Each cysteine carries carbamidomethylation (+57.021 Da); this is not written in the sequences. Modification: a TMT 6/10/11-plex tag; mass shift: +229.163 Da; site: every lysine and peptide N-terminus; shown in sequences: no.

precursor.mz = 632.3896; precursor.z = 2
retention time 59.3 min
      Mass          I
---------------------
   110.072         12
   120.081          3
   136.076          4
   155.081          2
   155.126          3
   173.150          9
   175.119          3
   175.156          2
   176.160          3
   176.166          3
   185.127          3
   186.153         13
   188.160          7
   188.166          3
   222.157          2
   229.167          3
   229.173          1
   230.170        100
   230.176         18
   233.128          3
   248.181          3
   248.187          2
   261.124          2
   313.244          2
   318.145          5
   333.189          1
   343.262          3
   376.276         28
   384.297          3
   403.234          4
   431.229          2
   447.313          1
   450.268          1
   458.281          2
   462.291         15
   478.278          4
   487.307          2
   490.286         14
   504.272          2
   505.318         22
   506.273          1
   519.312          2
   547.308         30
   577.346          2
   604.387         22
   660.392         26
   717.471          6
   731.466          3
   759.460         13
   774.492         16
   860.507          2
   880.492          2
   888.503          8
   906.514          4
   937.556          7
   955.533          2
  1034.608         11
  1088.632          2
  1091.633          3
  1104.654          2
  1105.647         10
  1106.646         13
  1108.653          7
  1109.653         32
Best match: PYGIVEK
P(correct): 99%
Modifications: only the fixed ones | Formula: C54[13C]8H100N10[15N]2O15 | Calculated monoisotopic mass: 1262.7640 Da | Share of listed intensity explained: 59% | Bond coverage: 6 of 6 | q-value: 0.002 | Order not fixed by the main ion series: none
Peak identities: 376.276 (y1); 505.318 (y2); 604.387 (y3); 717.471 (y4); 774.492 (y5); 937.556 (y6); 490.286 (b2); 547.308 (b3); 660.392 (b4); 759.460 (b5); 888.503 (b6); 487.307 (y2-H2O); 462.291 (a2); 519.312 (a3); 731.466 (a5); 860.507 (a6); 136.076 (Imm-Y); 230.170 (whole tag)

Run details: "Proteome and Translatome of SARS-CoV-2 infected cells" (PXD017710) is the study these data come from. In terms of species, the sample is from Homo sapiens. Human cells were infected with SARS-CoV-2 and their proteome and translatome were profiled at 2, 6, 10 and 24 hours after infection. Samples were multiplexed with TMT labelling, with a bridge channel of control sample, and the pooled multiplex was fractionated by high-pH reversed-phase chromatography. Conditions of this sample: run type: fraction series; material: cells; fraction: 4. The digesting enzyme was trypsin. Instrument: Q Exactive HF; fragmentation: HCD.